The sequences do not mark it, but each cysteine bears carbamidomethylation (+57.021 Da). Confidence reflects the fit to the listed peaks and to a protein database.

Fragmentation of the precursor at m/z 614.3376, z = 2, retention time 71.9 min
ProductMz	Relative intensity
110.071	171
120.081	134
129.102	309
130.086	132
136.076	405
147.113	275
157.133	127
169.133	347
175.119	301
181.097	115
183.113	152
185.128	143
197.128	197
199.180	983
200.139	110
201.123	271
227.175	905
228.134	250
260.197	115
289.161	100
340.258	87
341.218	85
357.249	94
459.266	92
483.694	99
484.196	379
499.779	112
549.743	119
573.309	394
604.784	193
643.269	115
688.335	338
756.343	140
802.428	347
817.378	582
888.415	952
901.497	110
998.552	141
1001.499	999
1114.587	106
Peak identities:
- y1 +R, 175.119
- y2 +N, 289.161
- y4 +AV, 459.266
- y5 +N, 573.309
- y6 +D, 688.335
- y7 +E, 817.378
- y8 +A, 888.415
- y9 +L, 1001.499
- y10 +I, 1114.587
- b2 +LI, 227.175
- b3 +L, 340.258
- a2, 199.180
- internal LA-CO, 157.133
- internal LA, 185.128
Hits:
1. LILAEDNAVNR, 99%
Precursor error: -1.0 ppm | Matched intensity: 55% | Bond coverage: 9 of 10 | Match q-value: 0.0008 | Precursor neutral mass: 1226.661 Da | Order not fixed by the main ion series: A8-V9

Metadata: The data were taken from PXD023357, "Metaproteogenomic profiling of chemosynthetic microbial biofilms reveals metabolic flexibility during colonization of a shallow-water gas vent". Sample conditions: organism: microbial mat metagenome (Epsilon- and Gammaproteobacteria); material: filamentous microbial biofilm; setting: shallow-water marine gas vent, about 3 m depth; extract: total protein, Laemmli buffer and urea, in-gel trypsin digest; method: label-free nanoLC-MS/MS, C18, Q Exactive HF, data-dependent acquisition. Proteolysis: trypsin.